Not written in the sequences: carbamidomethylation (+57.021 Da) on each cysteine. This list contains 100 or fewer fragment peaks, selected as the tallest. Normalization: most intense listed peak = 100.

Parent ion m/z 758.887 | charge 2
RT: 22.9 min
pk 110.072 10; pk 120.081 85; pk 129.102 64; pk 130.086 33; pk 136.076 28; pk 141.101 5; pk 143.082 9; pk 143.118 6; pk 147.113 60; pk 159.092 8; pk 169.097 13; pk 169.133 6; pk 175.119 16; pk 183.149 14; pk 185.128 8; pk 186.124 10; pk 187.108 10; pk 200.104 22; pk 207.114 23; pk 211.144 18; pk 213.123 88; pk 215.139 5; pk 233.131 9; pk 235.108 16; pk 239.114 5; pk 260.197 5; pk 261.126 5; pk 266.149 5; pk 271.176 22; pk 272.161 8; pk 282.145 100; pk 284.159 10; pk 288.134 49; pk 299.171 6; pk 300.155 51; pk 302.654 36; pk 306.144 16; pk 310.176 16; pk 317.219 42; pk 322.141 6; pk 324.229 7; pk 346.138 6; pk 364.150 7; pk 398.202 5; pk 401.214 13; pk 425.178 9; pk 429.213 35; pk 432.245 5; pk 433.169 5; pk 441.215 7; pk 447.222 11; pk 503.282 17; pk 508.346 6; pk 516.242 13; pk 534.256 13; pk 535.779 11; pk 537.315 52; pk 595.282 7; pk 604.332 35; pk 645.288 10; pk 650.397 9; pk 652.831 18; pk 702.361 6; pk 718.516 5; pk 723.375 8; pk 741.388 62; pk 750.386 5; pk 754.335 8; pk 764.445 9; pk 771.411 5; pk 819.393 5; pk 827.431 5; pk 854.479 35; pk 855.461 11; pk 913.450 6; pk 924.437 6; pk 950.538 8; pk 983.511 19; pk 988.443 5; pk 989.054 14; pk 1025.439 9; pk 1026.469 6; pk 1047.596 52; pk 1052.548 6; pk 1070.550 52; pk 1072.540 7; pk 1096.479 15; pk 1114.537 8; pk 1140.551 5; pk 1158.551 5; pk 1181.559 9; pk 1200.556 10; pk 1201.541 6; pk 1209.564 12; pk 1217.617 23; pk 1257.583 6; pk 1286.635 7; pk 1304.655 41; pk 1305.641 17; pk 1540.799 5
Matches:
  [Acetyl]-AVSFSELHTADGLK [99%]
Chemical formula: C67H105N17O23; Cleavages seen: 13 of 13; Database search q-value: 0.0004; Organism: Brachypodium distachyon; Residues whose order the peaks leave open: none
Interpreted peaks:
ion	m/z
imm H	110.072
imm F	120.081
y1-H2O	129.102
y1-NH3	130.086
y1	147.113
int(VS-H2O)	169.097
a2	185.128
int(VS)	187.108
int(SF-CO)	207.114
b2	213.123
int(SF)	235.108
int(HT)	239.114
y2	260.197
a3	272.161
b3-H2O	282.145
b3	300.155
y3	317.219
int(SFS)	322.141
int(FSE-H2O)	346.138
int(FSE)	364.150
int(HTAD)	425.178
b4-H2O	429.213
y4	432.245
b4	447.222
y5	503.282
b5-H2O	516.242
b5	534.256
y10²⁺	535.779
y6	604.332
b6-H2O	645.288
y12²⁺	652.831
y13²⁺	702.361
y7-H2O	723.375
y7	741.388
y8	854.479
b8	913.450
y9	983.511
y10-H2O	1052.548
y10	1070.550
b11	1200.556
y11	1217.617
b12	1257.583
y12-H2O	1286.635
y12	1304.655

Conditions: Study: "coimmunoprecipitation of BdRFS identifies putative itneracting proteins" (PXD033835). In terms of species, the sample is from Brachypodium distachyon. Experimental condition: material: leaf; health: healthy; extract: co-immunoprecipitation eluate, in-gel trypsin digest. The digesting enzyme was trypsin. Fragmentation: HCD; instrument: Q Exactive HF.